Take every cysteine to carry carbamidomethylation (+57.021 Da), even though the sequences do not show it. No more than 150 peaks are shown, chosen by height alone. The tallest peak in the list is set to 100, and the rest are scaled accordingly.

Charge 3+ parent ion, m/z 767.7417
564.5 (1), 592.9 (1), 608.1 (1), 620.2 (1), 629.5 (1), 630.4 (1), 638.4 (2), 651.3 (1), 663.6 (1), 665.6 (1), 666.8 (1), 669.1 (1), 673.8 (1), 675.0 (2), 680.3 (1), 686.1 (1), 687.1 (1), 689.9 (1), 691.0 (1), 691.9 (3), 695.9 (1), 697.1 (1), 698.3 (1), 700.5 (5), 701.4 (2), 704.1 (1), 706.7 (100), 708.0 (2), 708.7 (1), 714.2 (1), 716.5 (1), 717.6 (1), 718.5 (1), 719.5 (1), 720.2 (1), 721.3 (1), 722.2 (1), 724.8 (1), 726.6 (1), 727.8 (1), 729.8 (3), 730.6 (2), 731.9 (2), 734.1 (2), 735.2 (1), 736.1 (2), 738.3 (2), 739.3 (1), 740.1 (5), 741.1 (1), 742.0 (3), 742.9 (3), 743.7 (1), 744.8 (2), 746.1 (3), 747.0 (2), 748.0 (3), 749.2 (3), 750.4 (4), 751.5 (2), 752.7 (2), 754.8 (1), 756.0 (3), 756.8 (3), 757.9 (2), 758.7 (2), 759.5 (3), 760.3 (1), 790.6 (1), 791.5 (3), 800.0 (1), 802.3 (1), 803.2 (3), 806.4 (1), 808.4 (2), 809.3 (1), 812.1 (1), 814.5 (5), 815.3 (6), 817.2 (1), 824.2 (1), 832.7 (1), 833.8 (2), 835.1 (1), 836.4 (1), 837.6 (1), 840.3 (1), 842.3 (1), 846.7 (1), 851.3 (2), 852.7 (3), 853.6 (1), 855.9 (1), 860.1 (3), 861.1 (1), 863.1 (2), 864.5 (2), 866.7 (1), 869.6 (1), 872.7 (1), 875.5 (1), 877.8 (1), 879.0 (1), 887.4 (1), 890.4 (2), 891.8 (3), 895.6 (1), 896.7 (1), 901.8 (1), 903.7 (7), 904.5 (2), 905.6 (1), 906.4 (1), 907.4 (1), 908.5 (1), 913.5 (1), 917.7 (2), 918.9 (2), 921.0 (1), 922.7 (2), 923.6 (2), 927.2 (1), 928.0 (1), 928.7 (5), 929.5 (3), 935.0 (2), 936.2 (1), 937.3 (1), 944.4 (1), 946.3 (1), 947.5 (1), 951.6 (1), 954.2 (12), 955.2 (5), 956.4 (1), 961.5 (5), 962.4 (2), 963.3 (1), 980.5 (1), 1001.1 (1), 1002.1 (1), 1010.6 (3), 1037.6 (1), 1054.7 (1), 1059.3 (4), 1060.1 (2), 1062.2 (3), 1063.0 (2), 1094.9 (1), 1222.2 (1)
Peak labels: y12^2 at 706.7, y14^2 +LG at 791.5, b11 at 890.4
Call: SGGPHGAGVLGVHLEGPFISREK, 0.40
Precursor neutral mass: 2300.203 Da

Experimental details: Biological source: Mus musculus. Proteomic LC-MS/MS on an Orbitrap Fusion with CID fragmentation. The sample: material: pulmonary artery smooth muscle cells; treatment: hypoxia. Protease: trypsin. The mass spectrometer used for acquisition was Orbitrap Fusion ETD. The fragment scans are low resolution (about ±0.5 m/z).